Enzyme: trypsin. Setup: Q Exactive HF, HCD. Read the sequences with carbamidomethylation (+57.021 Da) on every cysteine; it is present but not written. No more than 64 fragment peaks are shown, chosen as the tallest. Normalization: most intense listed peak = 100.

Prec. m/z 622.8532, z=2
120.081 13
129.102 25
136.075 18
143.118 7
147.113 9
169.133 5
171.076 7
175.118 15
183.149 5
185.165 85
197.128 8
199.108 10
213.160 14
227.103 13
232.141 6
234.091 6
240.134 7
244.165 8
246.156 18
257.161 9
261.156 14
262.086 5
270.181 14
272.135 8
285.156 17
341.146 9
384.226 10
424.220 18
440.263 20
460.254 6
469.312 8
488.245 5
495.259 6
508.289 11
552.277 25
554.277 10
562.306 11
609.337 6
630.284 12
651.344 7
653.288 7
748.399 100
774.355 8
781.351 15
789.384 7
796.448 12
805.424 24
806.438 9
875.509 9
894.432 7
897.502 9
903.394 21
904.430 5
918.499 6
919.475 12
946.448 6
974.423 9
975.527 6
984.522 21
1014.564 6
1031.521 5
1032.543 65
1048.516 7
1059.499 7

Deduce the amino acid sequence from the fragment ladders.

The precursor has m/z 622.8532 and charge 2+, which gives a neutral mass of 1243.692 Da.

The y-ion series, read from the C-terminus, with a start of 19.018 (water plus a proton):
y1 147.113: +128.095 = K
y? 261.156: +114.043 = possibly N, or G + G
y? 424.220: +163.064 = Y
y? 495.259: +71.039 = A
y? 552.277: +57.018 = G
y? 651.344: +99.067 = V
y? 748.399: +97.055 = P
y? 918.499: +170.100 = a mass that would fit A + V, or G + L/I
y? 975.527: +57.028 = G
y? 1032.543: +57.016 = G
From the final y ion to the full peptide (MH+): 212.16 = a mass that would fit L/I + V

Reading from the N-terminal end, the b series starts at a proton (1.007):
b2 213.160: +212.153 = a mass that would fit L/I + V
b3 270.181: +57.021 = G
b? 384.226: +114.045 = possibly N, or G + G

The complement of y 918.499 lies 57.02 from b 384.226: G
The complement of y 748.399 lies 113.08 from b 384.226: L/I

Putting the steps together: {212.153}GGGLPVGAY{114.043}K. This is not a full sequence. Leu and Ile weigh the same, so both are written L.

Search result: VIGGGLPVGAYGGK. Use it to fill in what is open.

212.153 Da is VI, whose residues add up to 212.152.
114.043 Da is GG, whose residues add up to 114.043.
Peptide mass: 1243.692 Da (calculated).

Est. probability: 0.99
Annotated peaks:
ion	m/z
y1-H2O	129.102
imm Y	136.075
y1	147.113
int. PV-CO	169.133
a2	185.165
int. PV	197.128
b2	213.160
y3	261.156
b3	270.181
int. IGGG	285.156
b5	384.226
y4	424.220
y5	495.259
y6	552.277
y7	651.344
y8	748.399
y10	918.499
y11	975.527
y12	1032.543